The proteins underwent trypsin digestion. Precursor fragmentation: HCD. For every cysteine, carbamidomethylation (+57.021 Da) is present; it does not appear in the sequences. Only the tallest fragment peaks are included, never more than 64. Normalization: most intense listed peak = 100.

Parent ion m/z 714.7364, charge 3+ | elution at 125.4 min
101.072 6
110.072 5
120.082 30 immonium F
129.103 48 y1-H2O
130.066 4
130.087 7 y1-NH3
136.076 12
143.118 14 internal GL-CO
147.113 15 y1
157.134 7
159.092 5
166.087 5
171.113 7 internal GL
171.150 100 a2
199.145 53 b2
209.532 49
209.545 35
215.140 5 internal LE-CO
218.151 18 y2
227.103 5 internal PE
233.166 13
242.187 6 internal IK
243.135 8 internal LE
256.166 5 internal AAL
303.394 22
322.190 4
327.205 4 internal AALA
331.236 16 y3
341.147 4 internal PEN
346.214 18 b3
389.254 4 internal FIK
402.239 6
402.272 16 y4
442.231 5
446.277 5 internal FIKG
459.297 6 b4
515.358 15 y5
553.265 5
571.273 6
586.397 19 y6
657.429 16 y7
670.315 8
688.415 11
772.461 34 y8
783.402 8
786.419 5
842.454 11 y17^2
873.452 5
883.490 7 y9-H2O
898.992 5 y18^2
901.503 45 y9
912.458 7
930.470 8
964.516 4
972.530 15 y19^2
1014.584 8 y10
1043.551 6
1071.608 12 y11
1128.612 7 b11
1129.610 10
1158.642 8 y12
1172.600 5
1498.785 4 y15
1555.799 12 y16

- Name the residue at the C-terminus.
  It is lysine (K).

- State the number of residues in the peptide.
  Peptide length = 21 residues.

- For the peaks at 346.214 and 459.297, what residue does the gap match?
  The spacing comes out at 113.083. That corresponds to leucine or isoleucine (L/I), residue mass 113.084.

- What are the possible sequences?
  VVFIKGPENSGLEDAALALAK, probability 99%

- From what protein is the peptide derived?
  TweedleK (TwdlK, Q9VBD7), residues 117 to 137.